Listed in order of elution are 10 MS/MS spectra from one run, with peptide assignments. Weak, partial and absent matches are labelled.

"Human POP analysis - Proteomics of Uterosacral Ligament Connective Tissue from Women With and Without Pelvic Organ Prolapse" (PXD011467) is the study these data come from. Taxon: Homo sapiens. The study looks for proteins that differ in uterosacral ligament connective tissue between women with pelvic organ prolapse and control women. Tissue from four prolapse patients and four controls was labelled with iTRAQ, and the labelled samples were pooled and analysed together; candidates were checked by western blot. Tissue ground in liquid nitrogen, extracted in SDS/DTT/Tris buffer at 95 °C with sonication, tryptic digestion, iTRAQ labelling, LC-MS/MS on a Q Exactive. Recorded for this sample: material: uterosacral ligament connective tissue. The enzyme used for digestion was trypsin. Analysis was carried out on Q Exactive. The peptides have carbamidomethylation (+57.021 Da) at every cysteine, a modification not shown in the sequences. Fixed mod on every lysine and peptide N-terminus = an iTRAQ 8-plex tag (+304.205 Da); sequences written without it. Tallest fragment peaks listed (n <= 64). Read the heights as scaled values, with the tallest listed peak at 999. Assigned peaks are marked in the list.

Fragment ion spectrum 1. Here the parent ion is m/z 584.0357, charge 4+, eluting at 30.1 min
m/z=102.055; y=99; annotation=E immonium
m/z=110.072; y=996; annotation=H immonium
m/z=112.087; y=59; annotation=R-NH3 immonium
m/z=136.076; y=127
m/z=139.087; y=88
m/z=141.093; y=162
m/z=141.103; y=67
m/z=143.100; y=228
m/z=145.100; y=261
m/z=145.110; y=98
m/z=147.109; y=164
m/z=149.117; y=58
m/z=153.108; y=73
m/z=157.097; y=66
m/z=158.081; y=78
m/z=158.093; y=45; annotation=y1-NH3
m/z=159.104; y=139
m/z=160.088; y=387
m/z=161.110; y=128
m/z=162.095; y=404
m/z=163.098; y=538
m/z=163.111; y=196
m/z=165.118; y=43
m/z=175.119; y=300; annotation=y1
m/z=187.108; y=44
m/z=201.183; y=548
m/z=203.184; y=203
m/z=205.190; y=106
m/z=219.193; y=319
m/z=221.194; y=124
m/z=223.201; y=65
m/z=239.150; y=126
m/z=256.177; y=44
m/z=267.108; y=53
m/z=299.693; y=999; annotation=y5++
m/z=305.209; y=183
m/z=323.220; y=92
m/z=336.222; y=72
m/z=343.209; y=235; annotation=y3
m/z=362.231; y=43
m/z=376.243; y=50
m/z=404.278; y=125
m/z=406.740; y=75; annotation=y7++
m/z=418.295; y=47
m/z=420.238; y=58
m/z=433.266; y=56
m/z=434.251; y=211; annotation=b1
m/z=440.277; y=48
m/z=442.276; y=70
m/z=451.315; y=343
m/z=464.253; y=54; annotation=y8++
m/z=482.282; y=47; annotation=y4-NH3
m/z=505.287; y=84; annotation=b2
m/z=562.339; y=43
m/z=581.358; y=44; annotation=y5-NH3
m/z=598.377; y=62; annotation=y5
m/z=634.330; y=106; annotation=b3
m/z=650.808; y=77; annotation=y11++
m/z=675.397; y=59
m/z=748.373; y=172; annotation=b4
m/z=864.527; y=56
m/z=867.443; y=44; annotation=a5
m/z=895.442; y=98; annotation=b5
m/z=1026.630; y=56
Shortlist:
1) EAENFHEEDDVDVRPAR via the M+1 peak, 0.99
Organism: Homo sapiens

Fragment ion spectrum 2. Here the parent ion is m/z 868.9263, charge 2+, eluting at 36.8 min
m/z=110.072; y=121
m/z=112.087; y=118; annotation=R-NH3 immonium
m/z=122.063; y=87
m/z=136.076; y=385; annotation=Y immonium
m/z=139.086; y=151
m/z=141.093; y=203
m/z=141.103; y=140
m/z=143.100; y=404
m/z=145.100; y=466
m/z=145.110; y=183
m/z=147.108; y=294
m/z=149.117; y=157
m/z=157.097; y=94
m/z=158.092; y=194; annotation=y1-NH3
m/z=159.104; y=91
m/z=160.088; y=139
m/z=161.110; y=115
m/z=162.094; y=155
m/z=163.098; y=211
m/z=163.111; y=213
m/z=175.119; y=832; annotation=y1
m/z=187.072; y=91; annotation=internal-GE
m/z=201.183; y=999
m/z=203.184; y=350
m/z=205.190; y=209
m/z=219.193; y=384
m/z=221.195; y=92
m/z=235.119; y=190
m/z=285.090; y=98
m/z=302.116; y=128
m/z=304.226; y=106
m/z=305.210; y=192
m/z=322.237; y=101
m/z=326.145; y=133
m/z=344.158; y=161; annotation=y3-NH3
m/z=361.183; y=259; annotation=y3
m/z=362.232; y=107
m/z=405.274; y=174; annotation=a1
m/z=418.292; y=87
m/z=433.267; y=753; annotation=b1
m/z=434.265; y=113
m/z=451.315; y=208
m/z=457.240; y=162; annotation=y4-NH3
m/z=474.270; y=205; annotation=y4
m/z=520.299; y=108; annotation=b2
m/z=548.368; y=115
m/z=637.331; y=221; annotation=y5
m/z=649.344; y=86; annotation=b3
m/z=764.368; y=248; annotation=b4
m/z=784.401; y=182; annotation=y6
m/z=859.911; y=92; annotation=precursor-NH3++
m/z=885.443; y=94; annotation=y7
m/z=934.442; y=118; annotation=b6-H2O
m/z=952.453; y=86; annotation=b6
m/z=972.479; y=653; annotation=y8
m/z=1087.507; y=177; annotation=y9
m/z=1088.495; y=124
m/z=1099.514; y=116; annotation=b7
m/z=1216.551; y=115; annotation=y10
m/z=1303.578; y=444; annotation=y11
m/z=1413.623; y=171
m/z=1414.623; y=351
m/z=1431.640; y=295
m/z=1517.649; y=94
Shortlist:
1) QSEDSTFYLGER via the M+1 peak, 0.99
Organism: Homo sapiens

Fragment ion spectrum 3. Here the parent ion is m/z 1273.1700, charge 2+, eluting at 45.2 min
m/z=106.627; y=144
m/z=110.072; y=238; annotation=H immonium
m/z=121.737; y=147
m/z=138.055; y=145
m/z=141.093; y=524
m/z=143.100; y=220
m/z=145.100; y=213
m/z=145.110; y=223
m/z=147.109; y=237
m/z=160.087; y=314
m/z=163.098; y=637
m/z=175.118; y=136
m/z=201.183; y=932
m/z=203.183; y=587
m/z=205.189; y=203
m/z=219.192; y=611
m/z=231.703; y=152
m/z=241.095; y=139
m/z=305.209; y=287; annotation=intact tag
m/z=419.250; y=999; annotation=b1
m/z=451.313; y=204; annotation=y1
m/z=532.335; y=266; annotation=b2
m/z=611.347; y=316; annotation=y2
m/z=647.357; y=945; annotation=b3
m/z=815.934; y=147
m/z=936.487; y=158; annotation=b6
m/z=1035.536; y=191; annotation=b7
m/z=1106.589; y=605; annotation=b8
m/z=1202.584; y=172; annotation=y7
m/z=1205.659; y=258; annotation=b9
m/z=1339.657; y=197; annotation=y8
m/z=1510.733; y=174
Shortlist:
1) NLDSTTVAVHGEEIYCK via the M+1 peak, 0.99
Organism: Homo sapiens

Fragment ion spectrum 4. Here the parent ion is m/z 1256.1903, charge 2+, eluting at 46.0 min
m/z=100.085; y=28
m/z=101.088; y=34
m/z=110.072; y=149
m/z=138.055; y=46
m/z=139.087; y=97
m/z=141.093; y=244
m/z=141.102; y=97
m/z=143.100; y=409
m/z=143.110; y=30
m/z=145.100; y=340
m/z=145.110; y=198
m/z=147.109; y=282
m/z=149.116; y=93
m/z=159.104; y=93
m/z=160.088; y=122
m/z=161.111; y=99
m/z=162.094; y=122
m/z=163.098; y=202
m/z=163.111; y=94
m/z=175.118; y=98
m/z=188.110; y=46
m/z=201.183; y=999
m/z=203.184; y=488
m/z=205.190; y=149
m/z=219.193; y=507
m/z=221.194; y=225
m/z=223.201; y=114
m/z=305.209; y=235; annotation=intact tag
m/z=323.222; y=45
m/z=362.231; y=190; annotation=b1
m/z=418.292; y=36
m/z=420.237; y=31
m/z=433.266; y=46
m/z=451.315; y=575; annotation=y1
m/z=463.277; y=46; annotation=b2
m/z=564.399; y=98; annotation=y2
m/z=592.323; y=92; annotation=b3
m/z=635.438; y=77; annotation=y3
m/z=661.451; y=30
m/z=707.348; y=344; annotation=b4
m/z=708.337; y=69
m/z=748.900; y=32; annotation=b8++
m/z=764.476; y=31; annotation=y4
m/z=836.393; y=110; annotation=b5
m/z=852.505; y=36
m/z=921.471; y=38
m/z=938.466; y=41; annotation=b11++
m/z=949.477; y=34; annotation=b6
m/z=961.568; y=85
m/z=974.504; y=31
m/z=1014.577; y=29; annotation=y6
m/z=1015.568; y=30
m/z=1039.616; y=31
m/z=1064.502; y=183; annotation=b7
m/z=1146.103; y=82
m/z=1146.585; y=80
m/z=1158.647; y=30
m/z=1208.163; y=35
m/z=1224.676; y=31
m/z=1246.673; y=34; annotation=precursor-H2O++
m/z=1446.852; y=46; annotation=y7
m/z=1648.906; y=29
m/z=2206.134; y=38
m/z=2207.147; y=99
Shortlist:
1) GTEDELDKYSEALK via the M+1 peak, 0.99

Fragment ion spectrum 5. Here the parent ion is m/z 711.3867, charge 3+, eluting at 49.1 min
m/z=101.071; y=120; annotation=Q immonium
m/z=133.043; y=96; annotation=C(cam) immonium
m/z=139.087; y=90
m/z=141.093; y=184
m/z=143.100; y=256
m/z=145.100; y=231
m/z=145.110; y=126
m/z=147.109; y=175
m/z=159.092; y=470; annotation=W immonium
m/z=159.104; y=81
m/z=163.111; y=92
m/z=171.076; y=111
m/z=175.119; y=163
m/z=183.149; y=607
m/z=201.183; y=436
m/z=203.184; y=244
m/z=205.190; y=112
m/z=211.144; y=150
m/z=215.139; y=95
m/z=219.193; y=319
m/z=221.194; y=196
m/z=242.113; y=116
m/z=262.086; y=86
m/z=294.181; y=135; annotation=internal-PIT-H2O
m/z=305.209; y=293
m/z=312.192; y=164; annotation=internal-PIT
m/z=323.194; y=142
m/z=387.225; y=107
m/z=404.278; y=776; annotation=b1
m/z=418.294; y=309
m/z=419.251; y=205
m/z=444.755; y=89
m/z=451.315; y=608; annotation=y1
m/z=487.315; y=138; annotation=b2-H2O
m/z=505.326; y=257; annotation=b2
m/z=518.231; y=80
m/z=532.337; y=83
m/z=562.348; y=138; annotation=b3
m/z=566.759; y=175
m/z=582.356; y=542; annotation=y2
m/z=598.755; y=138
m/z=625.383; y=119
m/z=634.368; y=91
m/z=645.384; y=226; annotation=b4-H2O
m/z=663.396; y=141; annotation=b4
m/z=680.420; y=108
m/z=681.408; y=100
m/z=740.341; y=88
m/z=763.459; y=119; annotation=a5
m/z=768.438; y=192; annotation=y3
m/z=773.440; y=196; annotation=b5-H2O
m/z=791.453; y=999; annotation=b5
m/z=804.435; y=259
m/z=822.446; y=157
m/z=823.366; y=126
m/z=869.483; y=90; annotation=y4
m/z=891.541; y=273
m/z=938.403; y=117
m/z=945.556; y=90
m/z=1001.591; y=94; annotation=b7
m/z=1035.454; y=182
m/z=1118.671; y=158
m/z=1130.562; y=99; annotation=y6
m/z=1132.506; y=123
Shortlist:
1) VTGTQPITCTWMK via the M+1 peak, 0.99
Organism: Homo sapiens

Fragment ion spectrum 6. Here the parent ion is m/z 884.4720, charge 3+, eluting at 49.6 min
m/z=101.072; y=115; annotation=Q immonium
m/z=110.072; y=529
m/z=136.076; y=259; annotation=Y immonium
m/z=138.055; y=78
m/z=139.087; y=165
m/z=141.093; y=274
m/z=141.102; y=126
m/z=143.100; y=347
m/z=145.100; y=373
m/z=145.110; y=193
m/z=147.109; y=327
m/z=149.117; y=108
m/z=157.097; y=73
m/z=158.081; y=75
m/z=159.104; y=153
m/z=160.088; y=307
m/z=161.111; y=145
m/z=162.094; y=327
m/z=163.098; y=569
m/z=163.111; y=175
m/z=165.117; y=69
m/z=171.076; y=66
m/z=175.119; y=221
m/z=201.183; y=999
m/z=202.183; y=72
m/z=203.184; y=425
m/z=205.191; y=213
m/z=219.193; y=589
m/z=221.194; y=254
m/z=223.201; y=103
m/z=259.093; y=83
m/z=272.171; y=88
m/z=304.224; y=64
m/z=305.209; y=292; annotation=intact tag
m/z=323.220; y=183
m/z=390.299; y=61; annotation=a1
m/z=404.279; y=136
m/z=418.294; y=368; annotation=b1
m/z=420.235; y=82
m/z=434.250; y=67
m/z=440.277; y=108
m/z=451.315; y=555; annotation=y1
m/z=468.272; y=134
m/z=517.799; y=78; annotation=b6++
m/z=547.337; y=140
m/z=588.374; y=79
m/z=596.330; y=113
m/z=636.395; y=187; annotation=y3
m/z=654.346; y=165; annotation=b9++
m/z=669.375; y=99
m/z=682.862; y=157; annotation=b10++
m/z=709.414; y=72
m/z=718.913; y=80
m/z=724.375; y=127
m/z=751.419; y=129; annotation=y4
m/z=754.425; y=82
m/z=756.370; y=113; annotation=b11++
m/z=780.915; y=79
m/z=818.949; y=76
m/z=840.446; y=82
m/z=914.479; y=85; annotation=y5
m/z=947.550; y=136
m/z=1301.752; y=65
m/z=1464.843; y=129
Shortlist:
1) ITFRPDSADGM(ox)LLYN(deam)GQK, 0.99
Organism: Homo sapiens

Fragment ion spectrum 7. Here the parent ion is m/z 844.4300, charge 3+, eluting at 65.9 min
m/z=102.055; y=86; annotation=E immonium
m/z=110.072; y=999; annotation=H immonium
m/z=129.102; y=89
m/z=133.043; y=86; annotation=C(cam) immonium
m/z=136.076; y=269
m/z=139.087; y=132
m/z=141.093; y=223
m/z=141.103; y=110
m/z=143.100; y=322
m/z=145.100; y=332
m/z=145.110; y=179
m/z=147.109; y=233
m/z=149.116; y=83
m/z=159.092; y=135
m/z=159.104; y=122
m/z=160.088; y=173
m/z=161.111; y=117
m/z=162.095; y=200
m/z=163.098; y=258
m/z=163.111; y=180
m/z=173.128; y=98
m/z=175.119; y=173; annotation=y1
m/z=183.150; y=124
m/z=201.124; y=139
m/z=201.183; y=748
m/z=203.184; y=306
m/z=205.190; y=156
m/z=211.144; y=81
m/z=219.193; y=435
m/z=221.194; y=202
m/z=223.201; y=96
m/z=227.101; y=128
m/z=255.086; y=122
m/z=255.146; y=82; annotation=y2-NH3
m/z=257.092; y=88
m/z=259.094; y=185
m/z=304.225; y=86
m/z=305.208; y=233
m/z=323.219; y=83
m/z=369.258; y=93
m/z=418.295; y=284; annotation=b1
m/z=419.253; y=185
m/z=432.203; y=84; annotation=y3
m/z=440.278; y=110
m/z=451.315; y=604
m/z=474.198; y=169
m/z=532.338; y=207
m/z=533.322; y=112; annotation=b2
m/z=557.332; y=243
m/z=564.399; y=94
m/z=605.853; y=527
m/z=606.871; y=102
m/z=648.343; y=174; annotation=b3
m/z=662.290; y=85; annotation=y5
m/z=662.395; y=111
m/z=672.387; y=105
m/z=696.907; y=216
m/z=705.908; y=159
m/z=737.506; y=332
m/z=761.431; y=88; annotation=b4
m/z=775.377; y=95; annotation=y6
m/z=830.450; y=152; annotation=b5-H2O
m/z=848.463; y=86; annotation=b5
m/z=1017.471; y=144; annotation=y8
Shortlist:
1) LDDLSVLDLSHNQLTECPR via the M+2 peak, 0.90
2) LDDLSVLDLSHN(deam)QLTECPR via the M+1 peak, 0.05
The 1 Da shift has two readings: isotope or deamidation.
Organism: Homo sapiens

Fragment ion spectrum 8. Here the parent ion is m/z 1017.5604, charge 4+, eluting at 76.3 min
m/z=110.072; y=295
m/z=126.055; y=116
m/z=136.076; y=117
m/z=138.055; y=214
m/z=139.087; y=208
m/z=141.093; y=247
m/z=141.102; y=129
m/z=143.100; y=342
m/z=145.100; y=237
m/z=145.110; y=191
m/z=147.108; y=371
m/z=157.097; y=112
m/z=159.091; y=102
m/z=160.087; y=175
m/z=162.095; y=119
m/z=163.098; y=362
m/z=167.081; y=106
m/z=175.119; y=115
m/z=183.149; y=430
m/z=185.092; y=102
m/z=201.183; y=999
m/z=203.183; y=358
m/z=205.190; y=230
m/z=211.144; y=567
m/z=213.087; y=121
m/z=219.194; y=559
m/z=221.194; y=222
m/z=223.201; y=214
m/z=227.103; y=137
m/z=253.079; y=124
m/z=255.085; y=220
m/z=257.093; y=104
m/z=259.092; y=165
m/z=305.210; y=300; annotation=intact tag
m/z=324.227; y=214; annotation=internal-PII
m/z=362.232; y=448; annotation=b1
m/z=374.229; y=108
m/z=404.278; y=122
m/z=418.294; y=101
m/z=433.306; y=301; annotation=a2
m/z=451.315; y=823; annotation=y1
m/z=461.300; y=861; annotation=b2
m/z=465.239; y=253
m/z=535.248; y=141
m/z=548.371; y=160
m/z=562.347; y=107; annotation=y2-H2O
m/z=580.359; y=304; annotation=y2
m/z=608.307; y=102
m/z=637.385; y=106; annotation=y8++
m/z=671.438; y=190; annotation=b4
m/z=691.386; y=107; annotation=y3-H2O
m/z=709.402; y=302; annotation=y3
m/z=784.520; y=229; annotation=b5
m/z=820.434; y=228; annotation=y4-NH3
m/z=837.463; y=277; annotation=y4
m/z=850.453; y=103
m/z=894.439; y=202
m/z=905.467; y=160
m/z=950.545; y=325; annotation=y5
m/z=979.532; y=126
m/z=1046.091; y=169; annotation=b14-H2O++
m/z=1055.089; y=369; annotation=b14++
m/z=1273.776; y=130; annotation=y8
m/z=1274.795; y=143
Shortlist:
1) GVPIIFADELDDSKPPPSSSMPLILQEEK via the M+2 peak, 0.90
Organism: Homo sapiens

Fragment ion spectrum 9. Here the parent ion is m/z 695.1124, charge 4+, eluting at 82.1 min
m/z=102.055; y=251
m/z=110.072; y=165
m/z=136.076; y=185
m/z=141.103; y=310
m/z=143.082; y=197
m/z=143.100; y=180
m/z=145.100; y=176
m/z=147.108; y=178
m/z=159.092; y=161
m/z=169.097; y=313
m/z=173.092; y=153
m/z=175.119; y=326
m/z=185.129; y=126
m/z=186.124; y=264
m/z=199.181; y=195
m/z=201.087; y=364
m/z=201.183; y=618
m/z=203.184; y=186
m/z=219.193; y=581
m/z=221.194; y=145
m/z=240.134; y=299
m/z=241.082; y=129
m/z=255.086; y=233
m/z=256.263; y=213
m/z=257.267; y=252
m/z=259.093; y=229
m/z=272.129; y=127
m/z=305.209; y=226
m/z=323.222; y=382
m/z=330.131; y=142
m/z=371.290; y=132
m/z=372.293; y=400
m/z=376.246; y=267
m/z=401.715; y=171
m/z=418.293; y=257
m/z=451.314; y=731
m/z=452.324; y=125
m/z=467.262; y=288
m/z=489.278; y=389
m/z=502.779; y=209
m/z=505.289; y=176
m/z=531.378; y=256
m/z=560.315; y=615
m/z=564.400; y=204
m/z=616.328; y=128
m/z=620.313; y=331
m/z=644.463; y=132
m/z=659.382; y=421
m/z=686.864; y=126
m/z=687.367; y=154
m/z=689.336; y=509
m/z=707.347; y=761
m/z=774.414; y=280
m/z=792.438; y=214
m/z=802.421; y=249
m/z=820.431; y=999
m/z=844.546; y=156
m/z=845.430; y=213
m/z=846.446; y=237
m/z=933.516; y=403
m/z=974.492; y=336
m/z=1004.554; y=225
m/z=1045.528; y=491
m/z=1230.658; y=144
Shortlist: unassigned

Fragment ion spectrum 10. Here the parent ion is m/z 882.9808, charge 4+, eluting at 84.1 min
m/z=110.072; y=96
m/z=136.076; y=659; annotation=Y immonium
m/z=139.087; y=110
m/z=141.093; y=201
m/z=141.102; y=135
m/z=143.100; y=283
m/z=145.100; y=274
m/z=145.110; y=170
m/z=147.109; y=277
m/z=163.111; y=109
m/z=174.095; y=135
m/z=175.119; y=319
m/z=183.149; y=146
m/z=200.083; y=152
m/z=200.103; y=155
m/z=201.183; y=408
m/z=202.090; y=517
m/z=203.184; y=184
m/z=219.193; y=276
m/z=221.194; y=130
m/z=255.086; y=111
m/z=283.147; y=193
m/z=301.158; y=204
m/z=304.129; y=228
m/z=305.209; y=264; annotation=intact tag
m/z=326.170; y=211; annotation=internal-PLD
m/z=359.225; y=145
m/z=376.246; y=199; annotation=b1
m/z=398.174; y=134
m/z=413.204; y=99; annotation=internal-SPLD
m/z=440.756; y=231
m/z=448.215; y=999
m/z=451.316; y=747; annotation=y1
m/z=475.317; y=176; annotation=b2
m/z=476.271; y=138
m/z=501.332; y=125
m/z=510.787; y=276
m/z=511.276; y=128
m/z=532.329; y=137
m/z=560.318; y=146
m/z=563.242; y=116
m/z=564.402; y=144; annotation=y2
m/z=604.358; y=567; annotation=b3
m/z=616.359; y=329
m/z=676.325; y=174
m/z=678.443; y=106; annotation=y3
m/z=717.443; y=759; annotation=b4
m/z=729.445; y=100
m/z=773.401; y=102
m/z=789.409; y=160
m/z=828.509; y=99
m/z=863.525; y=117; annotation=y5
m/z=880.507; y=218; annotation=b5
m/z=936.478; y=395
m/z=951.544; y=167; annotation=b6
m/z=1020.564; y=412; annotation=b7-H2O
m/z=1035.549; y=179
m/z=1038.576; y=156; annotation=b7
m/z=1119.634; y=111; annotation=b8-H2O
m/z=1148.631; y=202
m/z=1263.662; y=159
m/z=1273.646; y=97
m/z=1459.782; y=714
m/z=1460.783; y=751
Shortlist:
1) AVEIYASVAQLSPLDSETLENEANNIK via the M+2 peak, 0.85
2) something else, 0.15
Organism: Homo sapiens